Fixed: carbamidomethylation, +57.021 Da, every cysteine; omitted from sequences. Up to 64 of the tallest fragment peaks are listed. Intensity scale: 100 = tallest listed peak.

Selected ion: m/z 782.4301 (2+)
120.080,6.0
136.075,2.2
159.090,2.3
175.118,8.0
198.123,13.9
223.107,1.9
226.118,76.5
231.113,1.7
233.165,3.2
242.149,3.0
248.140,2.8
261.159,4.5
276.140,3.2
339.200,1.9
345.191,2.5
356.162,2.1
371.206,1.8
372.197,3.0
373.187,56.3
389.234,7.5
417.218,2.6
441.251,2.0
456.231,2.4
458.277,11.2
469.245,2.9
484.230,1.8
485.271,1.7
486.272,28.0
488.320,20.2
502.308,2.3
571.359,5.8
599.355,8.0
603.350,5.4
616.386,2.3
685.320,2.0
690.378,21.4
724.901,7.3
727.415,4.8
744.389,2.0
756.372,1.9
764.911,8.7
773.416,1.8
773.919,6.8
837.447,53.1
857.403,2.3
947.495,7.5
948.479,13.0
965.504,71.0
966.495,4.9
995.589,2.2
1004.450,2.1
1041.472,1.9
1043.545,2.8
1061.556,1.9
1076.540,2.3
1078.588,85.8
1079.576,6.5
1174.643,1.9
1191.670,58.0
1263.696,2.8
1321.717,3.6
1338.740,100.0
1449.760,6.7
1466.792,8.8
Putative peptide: PQFLLQFSDVLTR (almost certain, 99%)
Molecular formula: C73H114N18O20
Calculated monoisotopic mass: 1562.8457 Da
Precursor mass error: -0.0 ppm
Intensity explained: 89%
Cleavages seen: 10 of 12
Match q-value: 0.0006
Source protein: Proline dehydrogenase 1, mitochondrial (Prodh, Q9WU79)
Measured neutral mass: 1562.846 Da
Annotation: [(120.080, "imm F"), (175.118, "y1"), (198.123, "a2"), (226.118, "b2"), (233.165, "internal-FL-28"), (242.149, "internal-LQ"), (261.159, "internal-FL"), (345.191, "a3"), (356.162, "b3-17"), (373.187, "b3"), (458.277, "a4"), (469.245, "b4-17"), (486.272, "b4"), (488.320, "y4"), (571.359, "a5"), (599.355, "b5"), (603.350, "y5"), (690.378, "y6"), (724.901, "y12-18^2"), (727.415, "b6"), (773.919, "precursor-17^2"), (837.447, "y7"), (947.495, "y8-18"), (948.479, "y8-17"), (965.504, "y8"), (1061.556, "y9-17"), (1076.540, "b9"), (1078.588, "y9"), (1174.643, "y10-17"), (1191.670, "y10"), (1321.717, "y11-17"), (1338.740, "y11"), (1449.760, "y12-17"), (1466.792, "y12")]

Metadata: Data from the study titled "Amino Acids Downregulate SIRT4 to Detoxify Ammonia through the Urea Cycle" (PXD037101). The sample was prepared from Mus musculus. Sample details: material: liver; extract: carbamyl-lysine peptide immunoenrichment. The digestion used trypsin. The fragmentation method was HCD, and the measurements were made on Orbitrap Fusion Lumos.